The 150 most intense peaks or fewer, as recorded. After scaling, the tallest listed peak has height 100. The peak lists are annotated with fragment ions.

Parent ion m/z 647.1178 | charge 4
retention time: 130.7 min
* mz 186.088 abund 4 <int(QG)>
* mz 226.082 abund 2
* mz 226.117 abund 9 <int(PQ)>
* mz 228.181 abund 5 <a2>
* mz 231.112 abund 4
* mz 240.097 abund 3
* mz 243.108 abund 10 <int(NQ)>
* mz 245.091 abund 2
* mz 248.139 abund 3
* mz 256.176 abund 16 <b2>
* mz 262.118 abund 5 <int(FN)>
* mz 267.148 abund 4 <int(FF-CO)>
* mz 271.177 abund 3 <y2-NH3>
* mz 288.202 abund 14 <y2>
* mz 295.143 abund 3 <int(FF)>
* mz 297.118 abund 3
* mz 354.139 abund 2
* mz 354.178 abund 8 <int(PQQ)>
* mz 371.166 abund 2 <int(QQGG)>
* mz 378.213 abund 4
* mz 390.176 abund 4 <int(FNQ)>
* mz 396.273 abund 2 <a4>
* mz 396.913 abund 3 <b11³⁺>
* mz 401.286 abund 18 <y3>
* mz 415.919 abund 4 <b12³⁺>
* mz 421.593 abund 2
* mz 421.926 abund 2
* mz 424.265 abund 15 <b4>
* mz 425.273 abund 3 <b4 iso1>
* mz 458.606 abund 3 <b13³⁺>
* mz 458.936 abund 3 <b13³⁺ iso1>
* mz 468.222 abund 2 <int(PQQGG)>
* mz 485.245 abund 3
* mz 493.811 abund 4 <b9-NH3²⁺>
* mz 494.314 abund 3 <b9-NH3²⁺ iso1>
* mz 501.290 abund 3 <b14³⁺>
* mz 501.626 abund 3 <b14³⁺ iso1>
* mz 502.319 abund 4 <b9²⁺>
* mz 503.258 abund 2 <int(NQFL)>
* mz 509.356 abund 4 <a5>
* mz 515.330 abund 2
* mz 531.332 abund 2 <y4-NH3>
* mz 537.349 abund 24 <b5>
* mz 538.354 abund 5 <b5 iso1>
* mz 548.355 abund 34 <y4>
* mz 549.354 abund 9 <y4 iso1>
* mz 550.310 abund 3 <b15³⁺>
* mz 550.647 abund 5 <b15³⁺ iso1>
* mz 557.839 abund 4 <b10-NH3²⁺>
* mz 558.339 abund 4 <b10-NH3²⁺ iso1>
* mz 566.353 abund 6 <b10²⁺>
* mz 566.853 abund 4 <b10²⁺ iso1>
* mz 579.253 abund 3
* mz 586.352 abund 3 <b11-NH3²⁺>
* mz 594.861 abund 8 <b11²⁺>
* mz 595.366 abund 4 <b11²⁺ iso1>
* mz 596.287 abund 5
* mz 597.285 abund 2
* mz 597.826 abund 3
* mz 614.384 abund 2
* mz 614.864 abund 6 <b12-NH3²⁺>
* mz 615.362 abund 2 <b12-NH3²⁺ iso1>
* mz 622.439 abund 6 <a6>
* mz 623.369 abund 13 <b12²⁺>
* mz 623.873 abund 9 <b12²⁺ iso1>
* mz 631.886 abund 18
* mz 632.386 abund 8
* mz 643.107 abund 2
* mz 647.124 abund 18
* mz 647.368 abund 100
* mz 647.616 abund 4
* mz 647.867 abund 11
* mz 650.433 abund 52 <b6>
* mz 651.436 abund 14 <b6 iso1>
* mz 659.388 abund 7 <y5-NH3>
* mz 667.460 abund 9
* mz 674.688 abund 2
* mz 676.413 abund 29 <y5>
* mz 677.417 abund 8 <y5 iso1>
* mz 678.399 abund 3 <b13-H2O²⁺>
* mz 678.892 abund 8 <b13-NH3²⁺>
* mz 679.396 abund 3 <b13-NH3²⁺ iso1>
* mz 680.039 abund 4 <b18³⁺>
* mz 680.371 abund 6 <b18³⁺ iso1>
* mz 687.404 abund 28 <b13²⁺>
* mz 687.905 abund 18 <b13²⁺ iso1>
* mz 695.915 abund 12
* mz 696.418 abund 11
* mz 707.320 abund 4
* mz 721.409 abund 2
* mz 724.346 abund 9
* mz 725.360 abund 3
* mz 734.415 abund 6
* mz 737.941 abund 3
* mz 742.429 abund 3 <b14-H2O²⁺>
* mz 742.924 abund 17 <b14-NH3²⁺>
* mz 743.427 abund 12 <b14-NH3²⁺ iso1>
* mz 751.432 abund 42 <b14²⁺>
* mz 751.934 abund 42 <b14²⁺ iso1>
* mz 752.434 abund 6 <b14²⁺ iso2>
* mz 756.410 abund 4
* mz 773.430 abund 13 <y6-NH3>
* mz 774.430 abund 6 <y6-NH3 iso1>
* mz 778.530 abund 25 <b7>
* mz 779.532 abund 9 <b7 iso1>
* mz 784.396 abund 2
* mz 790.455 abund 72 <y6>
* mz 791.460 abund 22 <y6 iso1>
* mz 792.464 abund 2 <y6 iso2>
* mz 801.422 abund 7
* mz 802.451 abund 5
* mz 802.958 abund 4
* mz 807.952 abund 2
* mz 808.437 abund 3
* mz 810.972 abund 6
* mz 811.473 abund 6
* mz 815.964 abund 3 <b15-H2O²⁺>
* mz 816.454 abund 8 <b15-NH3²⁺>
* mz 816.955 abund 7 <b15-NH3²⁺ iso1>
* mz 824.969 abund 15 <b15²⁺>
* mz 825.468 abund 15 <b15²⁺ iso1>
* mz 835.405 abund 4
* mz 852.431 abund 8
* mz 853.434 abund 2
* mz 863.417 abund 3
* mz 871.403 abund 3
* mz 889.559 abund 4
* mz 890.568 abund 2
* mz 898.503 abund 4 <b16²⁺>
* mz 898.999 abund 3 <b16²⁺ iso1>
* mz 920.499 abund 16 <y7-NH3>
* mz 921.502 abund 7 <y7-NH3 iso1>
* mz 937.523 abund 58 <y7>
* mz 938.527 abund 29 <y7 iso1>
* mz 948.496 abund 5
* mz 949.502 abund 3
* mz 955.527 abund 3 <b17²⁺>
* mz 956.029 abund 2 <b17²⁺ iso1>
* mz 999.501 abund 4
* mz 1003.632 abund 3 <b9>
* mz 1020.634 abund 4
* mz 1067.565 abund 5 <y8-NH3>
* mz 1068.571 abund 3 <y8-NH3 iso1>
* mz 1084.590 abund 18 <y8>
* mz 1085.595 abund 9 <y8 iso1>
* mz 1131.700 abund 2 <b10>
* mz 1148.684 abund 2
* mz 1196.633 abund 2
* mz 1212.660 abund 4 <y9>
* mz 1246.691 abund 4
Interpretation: RVPALLKPQQGGQQFFNQFLIR
Match confidence: 0.99
Mods: none | Precursor error: +1.2 ppm | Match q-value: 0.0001 | Neutral mass: 2584.442 Da | Stretches of unproven order: R1-V2, P3-A4, P8-Q9, I21-R22

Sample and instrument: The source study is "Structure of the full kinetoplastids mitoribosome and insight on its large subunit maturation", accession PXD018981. Species in the dataset: Leishmania tarentolae and Trypanosoma cruzi cruzi. The proteins had been digested by trypsin. The experiment used Q Exactive as its mass spectrometer.